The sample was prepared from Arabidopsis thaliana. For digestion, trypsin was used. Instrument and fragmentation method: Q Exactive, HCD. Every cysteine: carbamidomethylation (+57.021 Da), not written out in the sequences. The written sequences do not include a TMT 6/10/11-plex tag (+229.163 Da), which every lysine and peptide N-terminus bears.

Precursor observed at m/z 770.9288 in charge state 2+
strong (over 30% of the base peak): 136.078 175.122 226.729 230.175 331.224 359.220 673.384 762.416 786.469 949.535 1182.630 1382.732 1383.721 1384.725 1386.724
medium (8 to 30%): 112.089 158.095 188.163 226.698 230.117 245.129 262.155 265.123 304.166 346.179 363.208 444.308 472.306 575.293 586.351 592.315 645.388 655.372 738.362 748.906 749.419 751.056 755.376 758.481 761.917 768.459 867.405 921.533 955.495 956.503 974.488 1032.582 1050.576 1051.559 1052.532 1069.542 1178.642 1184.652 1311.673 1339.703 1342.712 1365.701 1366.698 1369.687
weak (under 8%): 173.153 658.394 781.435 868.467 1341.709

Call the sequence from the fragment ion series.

Precursor: m/z 770.9288; charge: 2+; neutral mass: 1539.843 Da.

The y ions, taken from the C-terminus, build up from water plus a proton (19.018):
y1 175.122: +156.104 = R
y2 262.155: +87.033 = S
y3 363.208: +101.053 = T
y5 592.315: +229.107 = maybe Q + T; order not shown
y6 755.376: +163.061 = Y
y7 868.467: +113.091 = L/I
y8 955.495: +87.028 = S
y9 1069.542: +114.047 = N
y10 1182.630: +113.088 = L/I
Difference between MH+ and the last y ion: 358.22 = E with the terminal +229.16

b ions: N-terminus first, starting mass one proton (1.007):
b1 359.220: +358.213 = E with the terminal +229.16
b2 472.306: +113.086 = L/I
b3 586.351: +114.045 = N
b4 673.384: +87.033 = S
b5 786.469: +113.085 = L/I
b6 949.535: +163.066 = Y
b7 1050.576: +101.041 = T
b8 1178.642: +128.066 = Q
The whole peptide (MH+ - H2O) lies 344.20 above the last b ion, matching unidentified residues

The matched peptide reads ELNSIYTQTSR and has a calculated mass of 1539.810 Da. The ladders do not distinguish L from I.

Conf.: high, 99%
Peak identities:
112.09	immonium R-NH3
136.08	immonium Y
158.10	y1-NH3
175.12	y1
230.12	int(TQ)
230.18	intact tag
245.13	y2-NH3
262.16	y2
265.12	int(YT)
331.22	a1
346.18	y3-NH3
359.22	b1
363.21	y3
444.31	a2
472.31	b2
575.29	y5-NH3
586.35	b3
592.32	y5
645.39	a4
655.37	b4-H2O
673.38	b4
738.36	y6-NH3
755.38	y6
758.48	a5
761.92	precursor-H2O^2+
762.42	precursor-NH3^2+
768.46	b5-H2O
786.47	b5
868.47	y7
921.53	a6
949.54	b6
955.50	y8
956.50	y8 isotope
1032.58	b7-H2O
1050.58	b7
1052.53	y9-NH3
1069.54	y9
1178.64	b8
1182.63	y10